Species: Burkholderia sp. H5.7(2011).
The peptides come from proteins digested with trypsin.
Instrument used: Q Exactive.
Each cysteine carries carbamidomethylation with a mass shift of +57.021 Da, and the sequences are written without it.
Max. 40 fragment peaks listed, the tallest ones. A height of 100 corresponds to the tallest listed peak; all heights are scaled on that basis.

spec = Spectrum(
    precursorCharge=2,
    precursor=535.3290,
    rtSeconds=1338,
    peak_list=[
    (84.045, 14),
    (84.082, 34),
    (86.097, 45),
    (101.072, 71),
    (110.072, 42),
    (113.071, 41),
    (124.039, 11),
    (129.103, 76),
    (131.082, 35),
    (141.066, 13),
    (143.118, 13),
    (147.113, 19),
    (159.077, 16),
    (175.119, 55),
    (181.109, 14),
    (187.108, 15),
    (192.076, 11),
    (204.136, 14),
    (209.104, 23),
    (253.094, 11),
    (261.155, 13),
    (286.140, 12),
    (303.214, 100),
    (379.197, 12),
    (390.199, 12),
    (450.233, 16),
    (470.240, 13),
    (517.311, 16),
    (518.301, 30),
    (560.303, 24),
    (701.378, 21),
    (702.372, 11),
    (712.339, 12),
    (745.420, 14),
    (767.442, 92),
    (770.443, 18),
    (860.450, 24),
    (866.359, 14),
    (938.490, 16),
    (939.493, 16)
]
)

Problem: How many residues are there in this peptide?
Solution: 9 amino acid residues.

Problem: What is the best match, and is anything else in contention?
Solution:
#1 SVRLPVDKR (0.90)

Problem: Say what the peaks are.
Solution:
imm(K-NH3) 84.082
imm(L/I) 86.097
y1 175.119
b2 187.108
y2 303.214
y4 517.311
b7 767.442

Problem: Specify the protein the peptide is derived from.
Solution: DUF4136 domain-containing protein (DM43_2836, A0AA88Z0I9, Burkholderia cepacia), residues 202 to 210; the same sequence is also encoded elsewhere (other genes: 8).

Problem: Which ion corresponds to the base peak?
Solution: The ion observed at m/z 303.214 is y2. It represents the last 2 residues (KR), charge 1+.